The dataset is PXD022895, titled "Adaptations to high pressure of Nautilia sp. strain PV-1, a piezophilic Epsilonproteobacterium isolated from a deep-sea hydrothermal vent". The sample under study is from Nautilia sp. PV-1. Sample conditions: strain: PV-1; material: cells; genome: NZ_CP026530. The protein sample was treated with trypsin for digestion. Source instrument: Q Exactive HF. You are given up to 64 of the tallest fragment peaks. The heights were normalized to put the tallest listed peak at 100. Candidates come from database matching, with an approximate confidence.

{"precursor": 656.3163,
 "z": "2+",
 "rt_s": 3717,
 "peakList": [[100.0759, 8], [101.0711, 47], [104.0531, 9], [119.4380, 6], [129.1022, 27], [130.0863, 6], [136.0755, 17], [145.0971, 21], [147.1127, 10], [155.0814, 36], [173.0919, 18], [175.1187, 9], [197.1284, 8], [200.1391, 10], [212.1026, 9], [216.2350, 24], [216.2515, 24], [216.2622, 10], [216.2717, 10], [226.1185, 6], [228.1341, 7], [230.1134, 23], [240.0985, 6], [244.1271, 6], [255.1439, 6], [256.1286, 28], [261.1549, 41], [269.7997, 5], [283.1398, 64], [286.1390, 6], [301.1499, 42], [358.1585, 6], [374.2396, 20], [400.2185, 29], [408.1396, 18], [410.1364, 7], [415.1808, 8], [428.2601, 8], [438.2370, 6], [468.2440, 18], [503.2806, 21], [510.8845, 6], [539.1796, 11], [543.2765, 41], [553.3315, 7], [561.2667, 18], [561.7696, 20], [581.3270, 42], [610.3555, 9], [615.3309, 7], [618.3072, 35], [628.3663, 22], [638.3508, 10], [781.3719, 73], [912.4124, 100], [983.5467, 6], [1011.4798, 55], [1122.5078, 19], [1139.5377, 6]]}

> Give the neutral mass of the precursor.
1310.618 Da; that is (m/z − 1.00728) times 2.

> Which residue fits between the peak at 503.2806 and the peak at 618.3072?
The separation is 115.0266, consistent with aspartate (D) at residue mass 115.0269.

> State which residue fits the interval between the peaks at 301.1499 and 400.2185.
The peaks are 99.0686 apart, matching valine (V) with residue mass 99.0684.

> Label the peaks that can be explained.
101.0711 is Q immonium | 104.0531 is M immonium | 129.1022 is y1-H2O | 130.0863 is y1-NH3 | 136.0755 is Y immonium | 145.0971 is a2 | 147.1127 is y1 | 155.0814 is b2-H2O | 173.0919 is b2 | 200.1391 is internal QV-CO | 212.1026 is internal TQ-H2O | 228.1341 is internal QV | 230.1134 is internal TQ | 244.1271 is y2-NH3 | 261.1549 is y2 | 283.1398 is b3-H2O | 301.1499 is b3 | 358.1585 is internal DEI | 374.2396 is y3 | 400.2185 is b4 | 408.1396 is internal YDE | 410.1364 is internal MYD | 503.2806 is y4 | 539.1796 is internal MYDE | 561.2667 is y9-H2O++ | 561.7696 is y9-H2O++ isotope | 618.3072 is y5 | 781.3719 is y6 | 912.4124 is y7 | 1011.4798 is y8 | 1122.5078 is y9-NH3 | 1139.5377 is y9

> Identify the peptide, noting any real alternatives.
ATQVMYDEINK, high

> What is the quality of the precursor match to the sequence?
Calculated m/z: 656.3161; error: +0.3 ppm.

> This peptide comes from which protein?
Phosphomannomutase/phosphoglucomutase (NAMH_1240, B9L5J5, Nautilia profundicola), residues 280 to 290.

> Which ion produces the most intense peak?
Identity of m/z 912.4124: y7 - the last 7 residues (MYDEINK), charge 1+.

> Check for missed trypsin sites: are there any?
None were missed.